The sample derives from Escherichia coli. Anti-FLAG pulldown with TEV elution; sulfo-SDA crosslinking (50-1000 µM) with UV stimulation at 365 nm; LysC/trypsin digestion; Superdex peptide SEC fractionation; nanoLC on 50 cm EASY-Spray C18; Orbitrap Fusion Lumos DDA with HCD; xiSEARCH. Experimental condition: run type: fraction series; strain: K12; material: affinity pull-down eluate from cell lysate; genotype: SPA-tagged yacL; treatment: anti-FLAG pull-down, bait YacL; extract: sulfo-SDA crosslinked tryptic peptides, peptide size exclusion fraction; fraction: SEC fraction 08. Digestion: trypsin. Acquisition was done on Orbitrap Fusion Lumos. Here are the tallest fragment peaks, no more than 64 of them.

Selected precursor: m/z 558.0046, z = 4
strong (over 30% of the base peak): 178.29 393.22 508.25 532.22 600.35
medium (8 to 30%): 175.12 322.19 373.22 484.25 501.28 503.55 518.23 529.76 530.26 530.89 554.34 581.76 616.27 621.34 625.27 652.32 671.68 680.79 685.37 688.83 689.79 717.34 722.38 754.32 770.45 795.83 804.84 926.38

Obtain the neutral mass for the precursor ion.
2227.989 Da, obtained as 4 × (m/z − 1.00728).

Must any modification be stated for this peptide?
No, none.

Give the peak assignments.
175.12 y1, 322.19 y2, 393.22 y3, 508.25 y4, 621.34 y5, 722.38 y6, 652.32 y11++, 926.38 b8, 532.22 b9++, 581.76 b10++, 625.27 b11++, 689.79 b12++, 754.32 b13++, 804.84 b14++, 616.27 b11-H2O++, 680.79 b12-H2O++, 795.83 b14-H2O++

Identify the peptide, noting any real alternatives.
1. RDAEGMEHHVSEETLDAFR (0.99)

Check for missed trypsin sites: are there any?
The count is 1, after R1.

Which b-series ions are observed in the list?
b8, b9, b10, b11, b12, b13 and b14.

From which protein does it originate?
Transcriptional regulator MntR (mntR, Q8X7U4), residues 128 to 146.